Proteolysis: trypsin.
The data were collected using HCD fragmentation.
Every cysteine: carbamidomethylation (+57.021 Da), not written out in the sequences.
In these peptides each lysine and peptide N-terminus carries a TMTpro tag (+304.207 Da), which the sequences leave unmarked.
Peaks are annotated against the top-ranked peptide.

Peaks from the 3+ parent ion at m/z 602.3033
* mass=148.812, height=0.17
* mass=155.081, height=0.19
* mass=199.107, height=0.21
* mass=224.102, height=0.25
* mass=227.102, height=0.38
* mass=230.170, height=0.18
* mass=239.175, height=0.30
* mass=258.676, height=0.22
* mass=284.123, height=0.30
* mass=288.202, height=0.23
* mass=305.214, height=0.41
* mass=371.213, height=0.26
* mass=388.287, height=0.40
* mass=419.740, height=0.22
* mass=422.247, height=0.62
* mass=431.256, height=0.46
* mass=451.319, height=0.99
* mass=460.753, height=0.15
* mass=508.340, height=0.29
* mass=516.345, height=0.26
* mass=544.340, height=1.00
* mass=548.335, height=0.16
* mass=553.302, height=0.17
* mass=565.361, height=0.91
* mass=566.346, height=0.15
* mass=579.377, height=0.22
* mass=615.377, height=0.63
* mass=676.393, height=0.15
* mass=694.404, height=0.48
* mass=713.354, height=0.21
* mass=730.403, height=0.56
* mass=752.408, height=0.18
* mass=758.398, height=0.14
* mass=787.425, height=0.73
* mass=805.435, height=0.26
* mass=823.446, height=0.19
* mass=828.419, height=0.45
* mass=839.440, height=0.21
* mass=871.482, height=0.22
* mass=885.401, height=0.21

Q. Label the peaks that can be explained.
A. y1 +K (451.319); y2 +N (565.361); y3 +E (694.404); y4 +E (823.446); y5^2 +P (460.753); b4 (713.354); b6 +DG (885.401); y2-17 (548.335); y3-18 (676.393); y4-18 (805.435); b2-98 (431.256); b3-98 (544.340); b4-98 (615.377); b5-98 (730.403); b6-98 (787.425); int. GP (155.081); int. PE-28 (199.107); int. PE (227.102); int. GPE (284.123); intact tag (305.214)

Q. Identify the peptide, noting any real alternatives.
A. GS(+79.97)LADGPEENK
Est. probability: 99%